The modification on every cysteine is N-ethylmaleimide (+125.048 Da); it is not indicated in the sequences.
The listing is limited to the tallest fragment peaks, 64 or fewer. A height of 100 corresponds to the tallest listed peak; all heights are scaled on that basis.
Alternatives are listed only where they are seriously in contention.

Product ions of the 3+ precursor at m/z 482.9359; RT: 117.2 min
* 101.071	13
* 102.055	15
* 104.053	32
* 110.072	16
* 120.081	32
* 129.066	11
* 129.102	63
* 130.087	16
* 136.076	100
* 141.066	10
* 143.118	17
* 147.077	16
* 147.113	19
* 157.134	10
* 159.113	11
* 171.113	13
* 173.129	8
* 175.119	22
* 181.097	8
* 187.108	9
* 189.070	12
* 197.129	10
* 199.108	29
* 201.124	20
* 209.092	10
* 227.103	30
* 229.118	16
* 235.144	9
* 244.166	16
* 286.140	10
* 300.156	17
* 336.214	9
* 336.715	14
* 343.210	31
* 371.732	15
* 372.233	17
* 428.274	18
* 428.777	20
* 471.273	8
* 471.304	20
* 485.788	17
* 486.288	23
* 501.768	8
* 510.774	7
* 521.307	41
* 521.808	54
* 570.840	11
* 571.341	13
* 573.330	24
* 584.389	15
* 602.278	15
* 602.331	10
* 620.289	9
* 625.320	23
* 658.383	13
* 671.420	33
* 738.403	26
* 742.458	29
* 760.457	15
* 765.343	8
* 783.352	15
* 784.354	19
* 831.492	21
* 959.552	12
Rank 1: MGISVQASGIKVEK - 99%
PTMs: none; Formula: C62H111N17O20S; Calculated monoisotopic mass: 1445.7912 Da; Mass error: -3.7 ppm; Share of listed intensity explained: 23%; Bonds covered: 7 of 13; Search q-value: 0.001
Assigned peaks: y1+ +K = 147.113 | y7+ = 760.457 | y8+ +A = 831.492 | y9+ +Q = 959.552 | y11++ +SV = 573.330 | y13++ +GI = 658.383 | b2+ +MG = 189.070 | y1-H2O+ = 129.102 | y1-NH3+ = 130.087 | y4-NH3+ = 486.288 | y9-H2O++ = 471.273 | immonium Q = 101.071 | immonium E = 102.055 | immonium M = 104.053
Probably co-isolated: SSDKTTYVADLASLKPAR, 4+, precursor 481.51. Ions: y1+ = 175.119 | y3+ = 343.210 | y4+ = 471.304 | y5+ = 584.389 | b6+ = 620.289 | y6+ = 671.420 | y7+ = 742.458 | b7+ = 783.352

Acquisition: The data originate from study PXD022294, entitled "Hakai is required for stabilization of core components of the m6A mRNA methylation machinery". Sample species: Drosophila melanogaster. The sample: strain: S2R+; material: cells; genotype: control knockdown (lacZ dsRNA). The digesting enzyme was trypsin. Instrument: Q Exactive Plus, HCD.